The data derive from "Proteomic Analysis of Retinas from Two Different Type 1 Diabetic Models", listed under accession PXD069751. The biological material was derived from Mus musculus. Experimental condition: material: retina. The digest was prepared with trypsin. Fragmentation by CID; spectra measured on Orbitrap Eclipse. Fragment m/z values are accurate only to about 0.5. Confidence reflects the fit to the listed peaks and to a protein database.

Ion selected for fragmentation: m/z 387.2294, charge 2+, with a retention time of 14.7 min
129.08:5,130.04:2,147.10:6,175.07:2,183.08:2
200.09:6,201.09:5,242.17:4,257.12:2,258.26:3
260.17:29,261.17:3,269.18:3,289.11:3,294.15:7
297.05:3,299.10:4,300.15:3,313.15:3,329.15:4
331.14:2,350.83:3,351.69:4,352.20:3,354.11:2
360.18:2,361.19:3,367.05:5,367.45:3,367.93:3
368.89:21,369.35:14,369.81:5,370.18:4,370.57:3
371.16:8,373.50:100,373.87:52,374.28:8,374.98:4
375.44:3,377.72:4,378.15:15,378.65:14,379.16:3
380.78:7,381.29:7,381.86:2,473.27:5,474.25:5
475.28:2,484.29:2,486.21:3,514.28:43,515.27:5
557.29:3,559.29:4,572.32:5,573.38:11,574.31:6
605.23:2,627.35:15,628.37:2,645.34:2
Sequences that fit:
1) KAAENIK, probability 55%
2) none of these, probability 45%
Measured neutral mass: 772.444 Da
Fragment ions:
- y1-H2O, 129.08
- y1, 147.10
- b2-NH3, 183.08
- b2, 200.09
- y2-H2O, 242.17
- y2, 260.17
- y3, 374.28
- p-H2O++, 378.15
- b5, 514.28
- b5 13C, 515.27
- y5-NH3, 557.29
- b6, 627.35
- y6, 645.34